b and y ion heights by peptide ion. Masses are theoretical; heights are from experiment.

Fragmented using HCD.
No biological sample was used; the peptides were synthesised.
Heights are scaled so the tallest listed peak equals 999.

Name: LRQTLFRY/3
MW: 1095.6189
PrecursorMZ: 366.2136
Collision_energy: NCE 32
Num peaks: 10
182.081 60 y(1)
270.192 210 b(2)
338.182 160 y(2)
398.251 150 b(3)
485.251 999 y(3)
492.275 40 y(7)++
499.299 330 b(4)
598.335 150 y(4)
612.383 20 b(5)
699.382 20 y(5)

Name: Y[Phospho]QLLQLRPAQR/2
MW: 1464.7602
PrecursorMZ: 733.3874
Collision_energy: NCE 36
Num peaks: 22
175.119 649 y(1)
303.178 90 y(2)
314.188 20 y(5)++
370.730 120 y(6)++
372.096 949 b(2)
374.215 20 y(3)
434.759 719 y(7)++
471.267 999 y(4)
485.180 460 b(3)
491.301 549 y(8)++
547.843 599 y(9)++
598.264 110 b(4)
611.873 190 y(10)++
627.369 150 y(5)
726.322 30 b(5)
740.453 100 y(6)
839.406 20 b(6)
868.511 60 y(7)
981.595 20 y(8)
995.507 310 b(7)
1163.597 60 b(9)
1291.656 170 b(10)

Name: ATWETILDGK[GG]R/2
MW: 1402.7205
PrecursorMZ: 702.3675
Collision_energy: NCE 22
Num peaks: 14
173.092 50 b(2)
175.119 120 y(1)
359.171 80 b(3)
417.257 100 y(2)
474.278 559 y(3)
488.214 220 b(4)
589.305 639 y(4)
616.325 999 y(9)++
666.849 90 y(10)++
815.473 569 y(6)
916.521 689 y(7)
930.457 210 b(8)
1045.564 380 y(8)
1231.643 90 y(9)

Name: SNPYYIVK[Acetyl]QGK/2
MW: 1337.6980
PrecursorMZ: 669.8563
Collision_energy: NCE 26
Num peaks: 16
147.113 10 y(1)
202.082 140 b(2)
204.134 30 y(2)
299.135 40 b(3)
332.193 50 y(3)
462.198 40 b(4)
502.298 130 y(4)
569.319 999 y(9)++
601.367 190 y(5)
625.262 30 b(5)
626.340 10 y(10)++
714.451 260 y(6)
738.346 10 b(6)
877.514 400 y(7)
1040.578 110 y(8)
1137.630 230 y(9)

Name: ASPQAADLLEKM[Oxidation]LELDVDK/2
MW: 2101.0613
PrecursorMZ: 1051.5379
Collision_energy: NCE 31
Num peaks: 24
147.113 186 y(1)
262.140 314 y(2)
361.208 302 y(3)
384.188 128 b(4)
455.225 232 b(5)
476.235 244 y(4)
526.262 128 b(6)
589.319 337 y(5)
641.289 93 b(7)
718.362 186 y(6)
754.373 116 b(8)
757.382 46 b(14)++
824.429 58 y(14)++
831.446 70 y(7)
859.948 116 y(15)++
867.457 151 b(9)
972.503 999 y(17)++
978.481 139 y(8)
1016.019 70 y(18)++
1106.576 174 y(9)
1235.619 139 y(10)
1348.703 163 y(11)
1461.787 128 y(12)
1576.814 116 y(13)

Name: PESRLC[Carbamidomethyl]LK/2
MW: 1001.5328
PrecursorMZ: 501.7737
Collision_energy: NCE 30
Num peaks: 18
147.113 659 y(1)
227.103 460 b(2)
260.197 230 y(2)
292.164 20 b(5)++
314.135 40 b(3)
372.179 839 b(6)++
388.726 949 y(6)++
420.228 100 y(3)
428.721 220 b(7)++
453.247 130 y(7)++
470.236 200 b(4)
533.312 70 y(4)
583.320 110 b(5)
689.413 30 y(5)
743.350 529 b(6)
776.445 999 y(6)
856.435 649 b(7)
905.487 699 y(7)

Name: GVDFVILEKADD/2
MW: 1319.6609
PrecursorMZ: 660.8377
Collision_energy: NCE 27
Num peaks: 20
134.045 60 y(1)
157.097 170 b(2)
249.072 140 y(2)
272.124 480 b(3)
320.109 30 y(3)
419.193 470 b(4)
448.204 290 y(4)
451.745 10 y(8)++
518.261 390 b(5)
577.246 360 y(5)
631.345 160 b(6)
690.330 579 y(6)
744.429 60 b(7)
803.415 999 y(7)
873.472 40 b(8)
902.483 330 y(8)
1049.551 110 y(9)
1072.604 70 b(10)
1164.578 130 y(10)
1187.631 20 b(11)

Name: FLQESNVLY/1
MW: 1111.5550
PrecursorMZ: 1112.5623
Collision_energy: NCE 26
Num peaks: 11
261.160 50 b(2)
295.165 20 y(2)
389.218 150 b(3)
518.261 170 b(4)
595.309 20 y(5)
605.293 100 b(5)
719.336 220 b(6)
724.351 20 y(6)
818.404 999 b(7)
852.410 40 y(7)
931.488 280 b(8)

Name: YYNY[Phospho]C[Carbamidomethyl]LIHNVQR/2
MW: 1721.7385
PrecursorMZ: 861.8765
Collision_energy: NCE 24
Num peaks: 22
175.119 240 y(1)
303.178 170 y(2)
327.134 50 b(2)
402.246 140 y(3)
441.177 100 b(3)
516.289 460 y(4)
641.792 140 y(9)++
653.348 999 y(5)
684.207 160 b(4)
698.813 989 y(10)++
766.432 330 y(6)
780.345 210 y(11)++
879.516 170 y(7)
957.321 170 b(6)
1039.547 270 y(8)
1070.405 270 b(7)
1207.464 250 b(8)
1282.576 110 y(9)
1321.507 130 b(9)
1396.619 120 y(10)
1420.576 140 b(10)
1548.634 170 b(11)

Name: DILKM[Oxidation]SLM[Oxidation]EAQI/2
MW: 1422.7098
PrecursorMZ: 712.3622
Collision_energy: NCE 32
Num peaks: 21
132.102 160 y(1)
229.118 999 b(2)
260.160 559 y(2)
331.198 100 y(3)
342.202 280 b(3)
409.228 120 b(7)++
460.240 40 y(4)
470.297 100 b(4)
482.746 679 b(8)++
547.267 519 b(9)++
582.786 80 b(10)++
607.276 40 y(5)
617.333 120 b(5)
646.815 120 b(11)++
704.365 160 b(6)
817.449 420 b(7)
964.484 220 b(8)
1093.527 140 b(9)
1164.564 140 b(10)
1195.606 20 y(10)
1292.622 40 b(11)

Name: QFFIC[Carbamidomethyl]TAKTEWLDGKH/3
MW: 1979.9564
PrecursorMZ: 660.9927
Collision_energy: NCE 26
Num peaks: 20
156.077 999 y(1)
276.134 130 b(2)
285.156 22 y(5)++
341.193 130 y(3)
378.195 65 y(6)++
423.203 65 b(3)
456.220 109 y(4)
536.287 22 b(4)
557.288 65 y(9)++
569.304 152 y(5)
592.807 65 y(10)++
643.330 195 y(11)++
723.346 586 y(12)++
755.383 152 y(6)
779.888 478 y(13)++
853.422 434 y(14)++
884.426 65 y(7)
913.451 65 b(15)++
926.956 65 y(15)++
985.474 87 y(8)

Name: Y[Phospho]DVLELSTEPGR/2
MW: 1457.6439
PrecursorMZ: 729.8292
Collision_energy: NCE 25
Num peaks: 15
175.119 20 y(1)
329.193 639 y(3)
359.064 200 b(2)
458.132 629 b(3)
458.236 160 y(4)
559.283 250 y(5)
571.216 220 b(4)
646.315 929 y(6)
700.259 380 b(5)
759.400 839 y(7)
813.343 170 b(6)
888.442 999 y(8)
1001.526 589 y(9)
1100.595 30 y(10)
1130.465 30 b(9)

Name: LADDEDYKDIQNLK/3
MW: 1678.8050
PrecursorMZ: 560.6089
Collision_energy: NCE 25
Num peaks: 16
147.113 10 y(1)
185.128 120 b(2)
300.155 10 b(3)
374.240 20 y(3)
502.298 10 y(4)
511.287 120 y(8)++
568.801 20 y(9)++
615.382 20 y(5)
633.322 50 y(10)++
659.252 20 b(6)
690.836 110 y(11)++
730.409 50 y(6)
748.349 999 y(12)++
783.868 839 y(13)++
858.504 20 y(7)
1021.568 10 y(8)